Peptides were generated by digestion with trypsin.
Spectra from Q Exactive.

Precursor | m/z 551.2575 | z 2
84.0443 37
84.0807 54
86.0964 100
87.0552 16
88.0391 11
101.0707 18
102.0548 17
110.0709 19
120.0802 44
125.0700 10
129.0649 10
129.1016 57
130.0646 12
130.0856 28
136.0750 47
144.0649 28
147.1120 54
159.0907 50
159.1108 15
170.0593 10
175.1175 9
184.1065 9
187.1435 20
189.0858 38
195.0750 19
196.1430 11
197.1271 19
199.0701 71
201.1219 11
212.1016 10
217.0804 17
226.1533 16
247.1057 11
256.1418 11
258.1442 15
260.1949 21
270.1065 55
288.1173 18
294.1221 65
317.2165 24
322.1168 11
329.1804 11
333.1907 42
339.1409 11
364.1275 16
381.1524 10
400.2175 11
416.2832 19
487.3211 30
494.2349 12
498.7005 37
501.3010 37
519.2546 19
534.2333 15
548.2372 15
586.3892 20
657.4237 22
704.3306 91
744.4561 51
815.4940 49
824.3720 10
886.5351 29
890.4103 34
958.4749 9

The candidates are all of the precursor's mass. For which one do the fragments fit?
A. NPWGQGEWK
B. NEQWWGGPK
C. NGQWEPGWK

It's A: NPWGQGEWK. Ion matches (b and y): 7 for A, 2 for B and 3 for C.

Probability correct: 0.99
Fragment matches: 147.1120 y1 +K; 333.1907 y2 +W; 519.2546 y4 +GE; 704.3306 y6 +GQ; 890.4103 y7 +W; 494.2349 y8^2 +P; 212.1016 b2 +NP; 129.1016 y1-18; 130.0856 y1-17; 195.0750 b2-17; 381.1524 b3-17; 87.0552 a1; 184.1065 a2; 84.0443 immonium E-18; 84.0807 immonium K-17; 101.0707 immonium Q; 102.0548 immonium E; 159.0907 immonium W